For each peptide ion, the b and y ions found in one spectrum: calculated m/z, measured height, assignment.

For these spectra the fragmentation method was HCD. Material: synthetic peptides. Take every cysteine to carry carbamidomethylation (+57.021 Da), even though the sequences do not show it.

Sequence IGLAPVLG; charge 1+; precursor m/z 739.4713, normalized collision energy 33
171.113 [0.050] <b2+>
189.123 [0.130] <y2+>
284.197 [0.310] <b3+>
288.192 [0.040] <y3+>
355.234 [0.160] <b4+>
385.245 [1.000] <y4+>
452.287 [0.070] <b5+>
456.282 [0.110] <y5+>
551.355 [0.240] <b6+>
664.439 [0.080] <b7+>

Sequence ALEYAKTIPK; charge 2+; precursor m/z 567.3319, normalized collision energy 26
147.113 [0.060] <y1+>
185.128 [0.610] <b2+>
244.166 [1.000] <y2+>
314.171 [0.240] <b3+>
357.250 [0.050] <y3+>
410.750 [0.100] <y7++>
458.297 [0.080] <y4+>
475.271 [0.580] <y8++>
477.234 [0.070] <b4+>
531.813 [0.360] <y9++>
548.271 [0.080] <b5+>
586.392 [0.130] <y5+>
657.429 [0.270] <y6+>
676.366 [0.020] <b6+>
777.414 [0.110] <b7+>
820.493 [0.620] <y7+>
890.498 [0.410] <b8+>
949.535 [0.680] <y8+>

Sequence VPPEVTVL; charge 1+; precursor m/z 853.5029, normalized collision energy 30
132.102 [0.020] <y1+>
197.128 [0.430] <b2+>
231.170 [0.020] <y2+>
294.181 [0.050] <b3+>
332.218 [0.010] <y3+>
423.224 [0.880] <b4+>
522.292 [0.400] <b5+>
623.340 [0.420] <b6+>
657.382 [0.100] <y6+>
722.408 [0.280] <b7+>
754.435 [1.000] <y7+>

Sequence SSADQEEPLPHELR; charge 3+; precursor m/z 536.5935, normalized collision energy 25
175.071 [0.480] <b2+>
175.119 [0.040] <y1+>
246.108 [0.060] <b3+>
288.203 [0.110] <y2+>
326.182 [0.330] <y5++>
361.135 [0.180] <b4+>
382.724 [0.010] <y6++>
417.246 [0.060] <y3+>
431.251 [0.570] <y7++>
489.194 [0.070] <b5+>
495.772 [0.150] <y8++>
554.305 [0.060] <y4+>
560.293 [0.430] <y9++>
618.237 [0.050] <b6+>
624.323 [0.400] <y10++>
651.357 [0.870] <y5+>
681.836 [0.890] <y11++>
717.355 [1.000] <y12++>
747.279 [0.100] <b7+>
760.871 [0.130] <y13++>
764.441 [0.040] <y6+>
844.332 [0.030] <b8+>
861.494 [0.670] <y7+>
957.416 [0.030] <b9+>
990.537 [0.110] <y8+>
1119.579 [0.070] <y9+>

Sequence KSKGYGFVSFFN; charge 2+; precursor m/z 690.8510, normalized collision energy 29
133.061 [0.510] <y1+>
216.134 [0.060] <b2+>
280.129 [1.000] <y2+>
344.229 [0.090] <b3+>
401.251 [0.030] <b4+>
427.198 [0.110] <y3+>
434.240 [0.030] <b8++>
477.756 [0.080] <b9++>
514.230 [0.090] <y4+>
551.290 [0.270] <b10++>
564.314 [0.120] <b5+>
613.298 [0.050] <y5+>
621.336 [0.050] <b6+>
624.824 [0.270] <b11++>
768.404 [0.170] <b7+>
817.388 [0.010] <y7+>
867.472 [0.370] <b8+>
954.504 [0.240] <b9+>
1037.473 [0.020] <y9+>
1101.573 [0.580] <b10+>
1165.568 [0.020] <y10+>
1248.641 [0.140] <b11+>
1252.600 [0.030] <y11+>

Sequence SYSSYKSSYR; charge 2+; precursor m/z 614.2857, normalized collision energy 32
175.119 [0.110] <y1+>
251.103 [0.470] <b2+>
320.674 [0.050] <y5++>
338.135 [0.120] <b3+>
338.182 [0.030] <y2+>
402.206 [0.070] <y6++>
425.167 [0.020] <b4+>
425.214 [0.090] <y3+>
445.722 [0.190] <y7++>
489.238 [0.730] <y8++>
512.246 [0.570] <y4+>
570.770 [0.230] <y9++>
640.341 [0.510] <y5+>
803.405 [0.360] <y6+>
890.437 [0.430] <y7+>
977.469 [1.000] <y8+>

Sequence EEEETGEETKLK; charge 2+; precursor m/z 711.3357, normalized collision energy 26
147.113 [0.600] <y1+>
259.092 [1.000] <b2+>
260.197 [0.500] <y2+>
388.135 [0.300] <b3+>
388.292 [0.150] <y3+>
453.251 [0.250] <y8++>
489.340 [0.250] <y4+>
517.178 [0.100] <b4+>
582.293 [0.600] <y10++>
618.225 [0.200] <b5+>
618.382 [0.150] <y5+>
646.814 [0.250] <y11++>
804.446 [1.000] <y7+>
905.494 [1.000] <y8+>
933.332 [0.100] <b8+>
1034.536 [0.500] <y9+>
1163.579 [0.400] <y10+>
1275.559 [0.150] <b11+>

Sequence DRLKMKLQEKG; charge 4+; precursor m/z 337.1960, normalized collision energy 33
204.134 [0.444] <y2+>
272.135 [1.000] <b2+>
322.681 [0.111] <b5++>
333.177 [0.233] <y3+>
351.711 [0.222] <y6++>
385.219 [0.278] <b3+>
386.729 [0.211] <b6++>
417.231 [0.322] <y7++>
461.235 [0.078] <y4+>
481.279 [0.078] <y8++>
507.300 [0.111] <b8++>
513.314 [0.256] <b4+>
574.320 [0.378] <y5+>
644.355 [0.133] <b5+>
702.414 [0.156] <y6+>

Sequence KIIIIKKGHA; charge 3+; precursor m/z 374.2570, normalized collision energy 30
206.619 [0.034] <y4++>
227.114 [0.414] <y2+>
242.186 [0.190] <b2+>
270.666 [0.069] <y5++>
284.135 [0.569] <y3+>
327.208 [0.207] <y6++>
355.270 [0.190] <b3+>
383.750 [0.586] <y7++>
412.230 [1.000] <y4+>
440.292 [0.655] <y8++>
468.354 [0.259] <b4+>
496.834 [0.500] <y9++>
540.325 [0.862] <y5+>
653.409 [0.827] <y6+>
766.493 [0.758] <y7+>
879.577 [0.069] <y8+>

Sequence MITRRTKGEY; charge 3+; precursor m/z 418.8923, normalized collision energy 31
182.081 [0.510] <y1+>
245.132 [0.030] <b2+>
329.694 [0.020] <b5++>
444.266 [0.100] <b7++>
455.249 [0.030] <y7++>
472.777 [0.150] <b8++>
502.281 [0.020] <b4+>
505.773 [0.160] <y8++>
537.298 [1.000] <b9++>
562.315 [0.300] <y9++>